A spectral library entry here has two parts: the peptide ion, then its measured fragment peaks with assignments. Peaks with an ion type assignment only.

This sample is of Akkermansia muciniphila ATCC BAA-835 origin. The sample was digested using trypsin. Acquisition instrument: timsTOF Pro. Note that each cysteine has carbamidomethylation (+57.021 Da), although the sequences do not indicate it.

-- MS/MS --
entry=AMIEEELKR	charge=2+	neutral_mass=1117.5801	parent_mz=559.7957
1118.582(100%) [parent]
916.507(52%) [y7]
803.422(46%) [y6]
674.380(31%) [y5]
545.338(11%) [y4]
524.277(8%) [y8²⁺]
785.410(6%) [y6-H2O]
316.170(5%) [b3]
416.298(5%) [y3]
393.209(3%) [y6-H2O²⁺]
445.208(2%) [b4]
574.249(2%) [b5]
898.497(2%) [y7-H2O]
449.752(2%) [y7-H2O²⁺]
402.217(2%) [y6²⁺]
303.212(2%) [y2]
388.133(2%) [internal EEE]
703.292(2%) [b6]
501.220(2%) [internal IEEE]
527.329(1%) [y4-H2O]
515.269(1%) [y8-H2O²⁺]
1047.538(1%) [y8]
528.308(1%) [y4-NH3]
Chance of being right: 99%